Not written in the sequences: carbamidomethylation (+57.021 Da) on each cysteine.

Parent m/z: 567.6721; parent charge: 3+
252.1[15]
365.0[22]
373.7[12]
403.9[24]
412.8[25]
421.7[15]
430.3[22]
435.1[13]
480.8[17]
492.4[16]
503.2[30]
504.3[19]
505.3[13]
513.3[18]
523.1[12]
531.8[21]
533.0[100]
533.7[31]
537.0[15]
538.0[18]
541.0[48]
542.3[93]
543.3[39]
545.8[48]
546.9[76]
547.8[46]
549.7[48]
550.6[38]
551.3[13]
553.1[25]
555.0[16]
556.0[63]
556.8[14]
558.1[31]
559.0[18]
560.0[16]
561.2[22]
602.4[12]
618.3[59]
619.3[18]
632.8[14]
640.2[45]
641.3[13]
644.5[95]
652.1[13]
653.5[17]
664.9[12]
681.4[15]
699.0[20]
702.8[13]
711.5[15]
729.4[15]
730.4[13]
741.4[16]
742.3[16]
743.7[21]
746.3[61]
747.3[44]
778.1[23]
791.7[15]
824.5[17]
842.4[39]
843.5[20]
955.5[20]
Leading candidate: GLRTIVTTLQDSIRK
Confidence in the match: 0.99
Mass error: +0.0 ppm; Share of listed intensity explained: 30%; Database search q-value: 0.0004; Measured neutral mass: 1699.994 Da; Order not fixed by the main ion series: G1-V6, S12-R14
Annotated peaks:
y4++	252.1
y6++	373.7
b8-H2O++	412.8
y7++	430.3
y8++	480.8
y4	503.2
b10++	542.3
y5	618.3
y5 13C	619.3
b6	640.2
b6 13C	641.3
b7	741.4
y6	746.3
b14++	778.1
b8	842.4
b8 13C	843.5
b9	955.5

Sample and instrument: Digestion protease: trypsin. Fragmentation by CID. Fragment masses are of low resolution, good to about 0.5 m/z.